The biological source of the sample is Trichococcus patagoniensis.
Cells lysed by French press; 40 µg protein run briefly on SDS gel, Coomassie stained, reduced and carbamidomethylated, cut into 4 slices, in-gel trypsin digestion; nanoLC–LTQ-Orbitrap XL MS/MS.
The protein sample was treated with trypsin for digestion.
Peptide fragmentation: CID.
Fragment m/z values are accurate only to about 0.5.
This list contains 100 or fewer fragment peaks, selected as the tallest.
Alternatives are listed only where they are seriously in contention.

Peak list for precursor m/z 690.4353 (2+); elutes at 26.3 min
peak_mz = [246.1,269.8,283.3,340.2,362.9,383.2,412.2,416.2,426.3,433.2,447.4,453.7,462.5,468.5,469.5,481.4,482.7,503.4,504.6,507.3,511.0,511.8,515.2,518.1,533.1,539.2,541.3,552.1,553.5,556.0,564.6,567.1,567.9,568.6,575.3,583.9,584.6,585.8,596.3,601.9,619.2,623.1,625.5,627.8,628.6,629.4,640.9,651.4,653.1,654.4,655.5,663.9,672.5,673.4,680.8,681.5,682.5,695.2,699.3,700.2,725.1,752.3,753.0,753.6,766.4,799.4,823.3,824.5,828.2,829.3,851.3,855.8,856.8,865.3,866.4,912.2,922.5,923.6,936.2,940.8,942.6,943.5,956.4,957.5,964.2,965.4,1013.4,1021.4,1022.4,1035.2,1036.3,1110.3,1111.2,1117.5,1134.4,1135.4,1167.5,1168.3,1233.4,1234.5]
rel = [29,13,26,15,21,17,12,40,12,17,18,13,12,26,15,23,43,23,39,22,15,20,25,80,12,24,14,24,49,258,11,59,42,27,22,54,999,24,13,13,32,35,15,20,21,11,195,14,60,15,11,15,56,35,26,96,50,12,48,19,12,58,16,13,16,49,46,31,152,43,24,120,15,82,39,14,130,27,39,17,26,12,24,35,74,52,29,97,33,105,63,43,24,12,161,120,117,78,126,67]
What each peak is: 246.1 (y2); 416.2 (y4); 515.2 (y5); 699.3 (y7); 828.2 (y8); 956.4 (y9); 1013.4 (y10); 1110.3 (y11); 556.0 (y11^2); 1167.5 (y12); 584.6 (y12^2); 640.9 (y13^2); 552.1 (b6); 752.3 (b8); 865.3 (b9); 964.2 (b10); 1035.2 (b11); 518.1 (b11^2); 1134.4 (b12); 1233.4 (b13); 653.1 (a7); 681.5 (precursor-H2O^2); 700.2 (y7 M+1); 829.3 (y8 M+1); 866.4 (b9 M+1); 965.4 (b10 M+1); 1036.3 (b11 M+1); 1111.2 (y11 M+1); 1135.4 (b12 M+1); 1168.3 (y12 M+1); 1234.5 (b13 M+1)
Match: VIGPGKEAIVAVVK
Probability: 99%
Mods: none
Elemental formula: C64H114N16O17
Matched intensity: 63%
Bonds covered: 13 of 13
Protein's organism: Trichococcus patagoniensis
Observed mass: 1378.856 Da
Residues whose order the peaks leave open: none